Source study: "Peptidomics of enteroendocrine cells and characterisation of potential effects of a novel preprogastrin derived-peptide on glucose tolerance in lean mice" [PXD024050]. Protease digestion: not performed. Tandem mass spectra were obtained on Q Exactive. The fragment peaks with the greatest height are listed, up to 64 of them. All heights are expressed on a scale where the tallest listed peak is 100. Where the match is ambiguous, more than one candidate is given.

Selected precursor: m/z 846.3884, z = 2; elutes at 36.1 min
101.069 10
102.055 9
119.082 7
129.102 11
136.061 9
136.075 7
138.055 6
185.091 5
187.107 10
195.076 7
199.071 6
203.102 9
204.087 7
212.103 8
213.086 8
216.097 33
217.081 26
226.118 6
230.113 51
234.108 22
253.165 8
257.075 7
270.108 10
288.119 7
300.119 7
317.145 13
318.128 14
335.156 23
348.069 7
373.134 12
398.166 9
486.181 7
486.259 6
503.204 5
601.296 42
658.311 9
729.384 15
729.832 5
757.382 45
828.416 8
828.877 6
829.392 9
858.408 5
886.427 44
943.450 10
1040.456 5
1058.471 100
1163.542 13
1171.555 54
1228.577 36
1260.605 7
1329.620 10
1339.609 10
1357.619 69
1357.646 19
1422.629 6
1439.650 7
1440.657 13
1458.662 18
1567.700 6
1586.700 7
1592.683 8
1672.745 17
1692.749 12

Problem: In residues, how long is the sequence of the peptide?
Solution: A total of 16 residues.

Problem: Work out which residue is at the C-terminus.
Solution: S, that is, serine.

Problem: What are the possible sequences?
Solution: LRSEDGVEGDLGETQS
P(correct): 99%

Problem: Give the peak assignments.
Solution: 101.069 = imm. Q; 102.055 = imm. E; 212.103 = internal TQ-H2O; 216.097 = y(2)-H2O; 217.081 = y(2)-NH3; 230.113 = internal TQ; 234.108 = y(2); 253.165 = b(2)-NH3; 270.108 = internal GET-H2O; 288.119 = internal GET; 317.145 = y(3)-H2O; 318.128 = y(3)-NH3; 335.156 = y(3); 486.259 = b(4); 503.204 = y(5)-H2O; 601.296 = b(5); 658.311 = b(6); 729.384 = a(7); 729.832 = b(14) 2+; 757.382 = b(7); 886.427 = b(8); 943.450 = b(9); 1040.456 = b(10)-H2O; 1058.471 = b(10); 1171.555 = b(11); 1228.577 = b(12); 1329.620 = a(13); 1339.609 = b(13)-H2O; 1357.619 = b(13); 1440.657 = b(14)-H2O; 1458.662 = b(14); 1586.700 = b(15)

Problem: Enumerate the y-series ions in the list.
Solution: y2 and y3.

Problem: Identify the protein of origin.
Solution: AHNAK nucleoprotein (Ahnak, E9Q616), residues 134 to 149.

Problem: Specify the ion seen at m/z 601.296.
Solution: The peak at m/z 601.296 belongs to b(5), i.e. the first 5 residues (LRSED), charge 1+.